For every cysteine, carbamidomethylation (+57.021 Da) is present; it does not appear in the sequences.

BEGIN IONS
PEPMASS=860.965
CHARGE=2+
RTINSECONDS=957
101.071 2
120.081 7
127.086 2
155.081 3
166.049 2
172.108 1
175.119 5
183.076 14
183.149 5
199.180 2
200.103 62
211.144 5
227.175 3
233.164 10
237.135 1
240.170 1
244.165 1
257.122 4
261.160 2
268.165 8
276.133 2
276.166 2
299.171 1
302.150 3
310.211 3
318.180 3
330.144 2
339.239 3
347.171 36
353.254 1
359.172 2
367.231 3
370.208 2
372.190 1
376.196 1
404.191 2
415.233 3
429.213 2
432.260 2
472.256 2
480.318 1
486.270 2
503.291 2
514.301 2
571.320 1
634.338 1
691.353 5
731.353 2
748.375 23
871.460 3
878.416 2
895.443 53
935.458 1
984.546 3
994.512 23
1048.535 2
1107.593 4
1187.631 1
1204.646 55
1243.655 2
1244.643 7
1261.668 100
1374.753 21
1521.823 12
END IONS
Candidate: AQFIGPLVFGGMNLTR, probability 0.99
Modifications: none; Elemental formula: C79H125N21O20S; Monoisotopic mass: 1719.9130 Da; Matched intensity: 92%; Bonds covered: 13 of 15; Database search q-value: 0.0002; Residues whose order the peaks leave open: A1-Q2, N13-L14
Labelled peaks: Q immonium at 101.071 | F immonium at 120.081 | internal GP-CO at 127.086 | internal GP at 155.081 | a2 at 172.108 | y1 at 175.119 | b2-NH3 at 183.076 | internal PL-CO at 183.149 | b2 at 200.103 | internal PL at 211.144 | internal FI-CO at 233.164 | internal FI at 261.160 | internal IGP at 268.165 | internal QF at 276.133 | y2 at 276.166 | internal PLV at 310.211 | internal FIG at 318.180 | b3-NH3 at 330.144 | b3 at 347.171 | internal MNL at 359.172 | internal GPLV at 367.231 | internal FIGP at 415.233 | y4-NH3 at 486.270 | y4 at 503.291 | internal PLVFG at 514.301 | internal PLVFGG at 571.320 | y5 at 634.338 | y6 at 691.353 | y7-NH3 at 731.353 | y7 at 748.375 | y8-NH3 at 878.416 | y8 at 895.443 | y9 at 994.512 | y10 at 1107.593 | y11-NH3 at 1187.631 | y11 at 1204.646 | y12-H2O at 1243.655 | y12-NH3 at 1244.643 | y12 at 1261.668 | y13 at 1374.753 | y14 at 1521.823

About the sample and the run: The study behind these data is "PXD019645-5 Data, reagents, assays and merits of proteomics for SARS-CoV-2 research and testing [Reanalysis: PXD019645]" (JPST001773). The protease here was trypsin. Recorded on Orbitrap Fusion Lumos.